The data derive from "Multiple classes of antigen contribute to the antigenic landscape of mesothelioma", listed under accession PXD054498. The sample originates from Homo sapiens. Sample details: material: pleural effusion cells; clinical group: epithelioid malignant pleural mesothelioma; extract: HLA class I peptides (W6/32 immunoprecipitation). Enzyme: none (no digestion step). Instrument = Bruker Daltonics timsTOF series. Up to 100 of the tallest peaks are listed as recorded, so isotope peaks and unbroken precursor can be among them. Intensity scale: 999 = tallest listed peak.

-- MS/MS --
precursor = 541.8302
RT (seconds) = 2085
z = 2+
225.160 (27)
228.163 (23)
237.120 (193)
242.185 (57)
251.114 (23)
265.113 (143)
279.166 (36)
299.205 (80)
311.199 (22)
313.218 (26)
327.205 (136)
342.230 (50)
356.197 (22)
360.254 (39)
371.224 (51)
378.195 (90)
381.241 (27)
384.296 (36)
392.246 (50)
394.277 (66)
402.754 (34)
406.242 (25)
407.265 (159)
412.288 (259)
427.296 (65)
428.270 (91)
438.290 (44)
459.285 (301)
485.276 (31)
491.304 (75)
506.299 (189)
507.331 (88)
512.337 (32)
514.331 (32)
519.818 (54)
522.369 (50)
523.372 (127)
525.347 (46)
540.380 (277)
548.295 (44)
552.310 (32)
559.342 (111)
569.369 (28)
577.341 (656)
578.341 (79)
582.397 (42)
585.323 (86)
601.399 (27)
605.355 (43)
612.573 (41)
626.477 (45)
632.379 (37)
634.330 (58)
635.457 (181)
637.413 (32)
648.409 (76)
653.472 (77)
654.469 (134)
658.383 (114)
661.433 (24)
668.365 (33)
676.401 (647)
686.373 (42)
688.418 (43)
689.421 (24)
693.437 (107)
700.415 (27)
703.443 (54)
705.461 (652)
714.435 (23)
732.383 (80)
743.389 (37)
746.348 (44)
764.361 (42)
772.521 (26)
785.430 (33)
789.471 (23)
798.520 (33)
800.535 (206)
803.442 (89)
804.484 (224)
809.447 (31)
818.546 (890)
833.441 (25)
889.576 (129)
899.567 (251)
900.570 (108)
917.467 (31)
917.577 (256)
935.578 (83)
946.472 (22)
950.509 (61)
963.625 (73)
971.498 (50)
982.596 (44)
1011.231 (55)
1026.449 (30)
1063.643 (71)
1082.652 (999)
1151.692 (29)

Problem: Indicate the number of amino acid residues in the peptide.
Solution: Number of residues: 9.

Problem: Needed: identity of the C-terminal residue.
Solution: F = phenylalanine.

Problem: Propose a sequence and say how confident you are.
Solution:
1. TYLKAVKLF - confident, 99%

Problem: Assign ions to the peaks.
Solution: a2 = 237.120, internal-LK = 242.185, b2 = 265.113, y2 = 279.166, internal-KAV = 299.205, internal-LKA = 313.218, b3 = 378.195, b7^2 = 402.754, y3 = 407.265, internal-LKAV = 412.288, internal-KAVK = 427.296, b8^2 = 459.285, y8^2 = 491.304, b4 = 506.299, b5-H2O = 559.342, b5 = 577.341, b5 iso1 = 578.341, a6 = 648.409, b6-H2O = 658.383, b6 = 676.401, y6-NH3 = 688.418, y6-NH3 iso1 = 689.421, y6 = 705.461, b7 = 804.484, y7 = 818.546, a8 = 889.576, b8-H2O = 899.567, b8-H2O iso1 = 900.570, b8 = 917.577, parent = 1082.652

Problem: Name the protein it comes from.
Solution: Iron-responsive element-binding protein 2 (IREB2, P48200), residues 410 to 418.

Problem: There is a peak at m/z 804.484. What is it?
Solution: The peak at m/z 804.484 belongs to b7, i.e. the first 7 residues (TYLKAVK), charge 1+.

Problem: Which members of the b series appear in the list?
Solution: b2, b3, b4, b5, b6, b7 and b8.